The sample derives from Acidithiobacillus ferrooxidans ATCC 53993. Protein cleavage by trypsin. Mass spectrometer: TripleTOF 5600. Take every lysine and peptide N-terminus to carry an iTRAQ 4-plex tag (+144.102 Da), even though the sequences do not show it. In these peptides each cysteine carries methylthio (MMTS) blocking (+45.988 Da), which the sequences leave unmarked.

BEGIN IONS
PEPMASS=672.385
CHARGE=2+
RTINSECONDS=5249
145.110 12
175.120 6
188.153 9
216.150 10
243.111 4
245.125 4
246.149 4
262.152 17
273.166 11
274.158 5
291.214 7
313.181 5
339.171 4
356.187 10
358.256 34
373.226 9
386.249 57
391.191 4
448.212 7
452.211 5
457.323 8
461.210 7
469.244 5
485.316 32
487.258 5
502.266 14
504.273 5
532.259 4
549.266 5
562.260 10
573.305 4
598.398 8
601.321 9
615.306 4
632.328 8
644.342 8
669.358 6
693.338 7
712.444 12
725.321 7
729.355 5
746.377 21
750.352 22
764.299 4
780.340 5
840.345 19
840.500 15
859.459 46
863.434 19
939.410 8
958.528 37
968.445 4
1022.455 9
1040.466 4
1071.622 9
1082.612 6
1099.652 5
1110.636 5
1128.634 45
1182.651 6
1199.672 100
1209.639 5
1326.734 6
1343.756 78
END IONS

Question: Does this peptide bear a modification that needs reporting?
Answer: No, none to report.

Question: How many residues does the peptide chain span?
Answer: The peptide is 11 residues long.

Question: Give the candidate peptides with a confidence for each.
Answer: AGLVLNQLESR 99%

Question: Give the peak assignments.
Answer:
386.249 → b3
859.459 → y7
1128.634 → y10
958.528 → y8
358.256 → a3
485.316 → b4
746.377 → y6
262.152 → y2
840.500 → b7
145.110 → intact tag
712.444 → b6
273.166 → b2
216.150 → b1
1071.622 → y9
188.153 → a1
457.323 → a4
598.398 → b5
632.328 → y5
175.120 → y1
1082.612 → b9
504.273 → y4
1110.636 → y10-H2O
729.355 → y6-NH3
487.258 → y4-NH3
615.306 → y5-NH3
391.191 → y3
245.125 → y2-NH3

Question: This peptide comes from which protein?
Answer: Cobyrinic acid a,c-diamide synthase (DN052_07785, A0A2W1KPH8), residues 138 to 148.